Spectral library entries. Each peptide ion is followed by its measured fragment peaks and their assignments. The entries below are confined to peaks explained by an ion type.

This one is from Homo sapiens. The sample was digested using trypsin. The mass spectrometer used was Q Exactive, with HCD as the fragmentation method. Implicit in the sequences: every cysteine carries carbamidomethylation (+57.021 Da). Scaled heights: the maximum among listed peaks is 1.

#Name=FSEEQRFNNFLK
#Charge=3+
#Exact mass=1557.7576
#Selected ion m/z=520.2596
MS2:
* m_z=120.081, int=1.000, id=immonium F
* m_z=129.103, int=0.113, id=y1-H2O+
* m_z=130.087, int=0.081, id=y1-NH3+
* m_z=147.113, int=0.129, id=y1+
* m_z=189.087, int=0.022, id=internal-SE-CO
* m_z=207.113, int=0.126, id=a2+
* m_z=217.080, int=0.024, id=internal-SE
* m_z=235.106, int=0.036, id=b2+
* m_z=260.197, int=0.059, id=y2+
* m_z=407.265, int=0.015, id=y3+
* m_z=533.798, int=0.039, id=y8++
* m_z=576.757, int=0.019, id=b9++
* m_z=598.317, int=0.037, id=y9++
* m_z=653.831, int=0.014, id=y10-H2O++
* m_z=662.836, int=0.094, id=y10++
* m_z=697.346, int=0.023, id=y11-H2O++
* m_z=697.843, int=0.026, id=y11-NH3++
* m_z=706.353, int=0.221, id=y11++
* m_z=1124.516, int=0.032, id=a9+
* m_z=1152.510, int=0.060, id=b9+
Confidence in the match: 0.99

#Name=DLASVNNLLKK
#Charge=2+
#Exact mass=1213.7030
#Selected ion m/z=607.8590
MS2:
* m_z=84.081, int=0.253, id=immonium K-NH3
* m_z=86.097, int=0.698, id=immonium L/I
* m_z=88.040, int=0.049, id=a1+
* m_z=129.102, int=0.504, id=y1-H2O+
* m_z=130.086, int=0.110, id=y1-NH3+
* m_z=147.113, int=0.191, id=y1+
* m_z=157.134, int=0.038, id=internal-LA-CO
* m_z=159.077, int=0.055, id=internal-AS
* m_z=159.113, int=0.046, id=internal-SV-CO
* m_z=185.129, int=0.064, id=internal-LA
* m_z=187.108, int=0.037, id=internal-SV
* m_z=201.123, int=1.000, id=a2+
* m_z=228.134, int=0.044, id=internal-NL
* m_z=229.118, int=0.611, id=b2+
* m_z=275.208, int=0.103, id=y2+
* m_z=300.155, int=0.140, id=b3+
* m_z=341.218, int=0.034, id=internal-NLL
* m_z=342.176, int=0.061, id=internal-NNL
* m_z=369.176, int=0.081, id=b4-H2O+
* m_z=387.186, int=0.041, id=b4+
* m_z=388.290, int=0.060, id=y3+
* m_z=458.285, int=0.108, id=y8++
* m_z=493.803, int=0.206, id=y9++
* m_z=615.422, int=0.045, id=y5+
* m_z=729.462, int=0.214, id=y6+
* m_z=828.535, int=0.108, id=y7+
* m_z=915.562, int=0.364, id=y8+
* m_z=969.576, int=0.043, id=y9-NH3+
* m_z=970.579, int=0.049, id=y9-NH3+ iso1
* m_z=986.600, int=0.352, id=y9+
Confidence in the match: 0.99

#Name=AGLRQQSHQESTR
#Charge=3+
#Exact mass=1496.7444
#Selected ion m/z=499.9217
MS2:
* m_z=110.070, int=0.584, id=immonium H
* m_z=112.087, int=0.044, id=immonium R-NH3
* m_z=129.066, int=0.056, id=b2+
* m_z=158.092, int=0.062, id=y1-NH3+
* m_z=175.119, int=0.172, id=y1+
* m_z=197.103, int=0.054, id=internal-SH-CO
* m_z=225.098, int=0.036, id=internal-SH
* m_z=266.124, int=0.030, id=internal-HQ
* m_z=276.166, int=0.035, id=y2+
* m_z=301.648, int=0.090, id=y5-H2O++
* m_z=363.198, int=0.267, id=y3+
* m_z=379.182, int=0.224, id=y6++
* m_z=398.251, int=0.071, id=b4+
* m_z=422.698, int=0.054, id=y7++
* m_z=430.728, int=0.074, id=b8-H2O++
* m_z=439.733, int=0.149, id=b8++
* m_z=474.231, int=0.083, id=y4-H2O+
* m_z=476.243, int=0.064, id=y12+++
* m_z=492.241, int=0.503, id=y4+
* m_z=493.918, int=0.184, id=p-H2O+++
* m_z=494.247, int=0.644, id=p-NH3+++
* m_z=503.761, int=0.194, id=b9++
* m_z=526.310, int=0.067, id=b5+
* m_z=542.247, int=0.072, id=y9-NH3++
* m_z=568.282, int=0.084, id=b10++
* m_z=602.288, int=0.127, id=y5-H2O+
* m_z=603.274, int=0.207, id=y5-NH3+
* m_z=620.299, int=1.000, id=y5+
* m_z=626.370, int=0.061, id=a6+
* m_z=628.806, int=0.056, id=y10++
* m_z=654.368, int=0.190, id=b6+
* m_z=676.837, int=0.035, id=y11-NH3++
* m_z=685.350, int=0.041, id=y11++
* m_z=705.349, int=0.062, id=y12-NH3++
* m_z=713.405, int=0.157, id=a7+
* m_z=713.859, int=0.098, id=y12++
* m_z=723.390, int=0.151, id=b7-H2O+
* m_z=741.399, int=0.369, id=b7+
* m_z=757.357, int=0.194, id=y6+
* m_z=844.393, int=0.070, id=y7+
* m_z=850.468, int=0.053, id=a8+
* m_z=878.460, int=0.144, id=b8+
Confidence in the match: 0.99

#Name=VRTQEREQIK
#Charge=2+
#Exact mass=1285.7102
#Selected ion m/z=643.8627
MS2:
* m_z=101.070, int=0.028, id=immonium Q
* m_z=129.102, int=0.095, id=y1-H2O+
* m_z=130.085, int=0.035, id=y1-NH3+
* m_z=147.112, int=0.078, id=y1+
* m_z=239.149, int=0.119, id=b2-NH3+
* m_z=256.175, int=0.062, id=b2+
* m_z=260.196, int=0.033, id=y2+
* m_z=388.252, int=0.026, id=y3+
* m_z=441.726, int=0.024, id=b7-NH3++
* m_z=450.238, int=0.070, id=b7++
* m_z=499.291, int=0.020, id=y4-H2O+
* m_z=500.270, int=0.028, id=y4-NH3+
* m_z=505.756, int=0.038, id=b8-NH3++
* m_z=514.268, int=0.110, id=b8++
* m_z=517.297, int=0.025, id=y4+
* m_z=570.809, int=0.114, id=b9++
* m_z=586.326, int=0.016, id=a5+
* m_z=614.329, int=0.087, id=b5+
* m_z=634.855, int=0.325, id=p-H2O++
* m_z=635.349, int=1.000, id=p-NH3++
* m_z=673.397, int=0.066, id=y5+
* m_z=770.424, int=0.029, id=b6+
* m_z=784.430, int=0.017, id=y6-H2O+
* m_z=882.440, int=0.047, id=b7-NH3+
* m_z=930.499, int=0.020, id=y7+
* m_z=1010.501, int=0.069, id=b8-NH3+
* m_z=1013.538, int=0.025, id=y8-H2O+
* m_z=1031.540, int=0.132, id=y8+
* m_z=1123.590, int=0.046, id=b9-NH3+
Confidence in the match: 0.99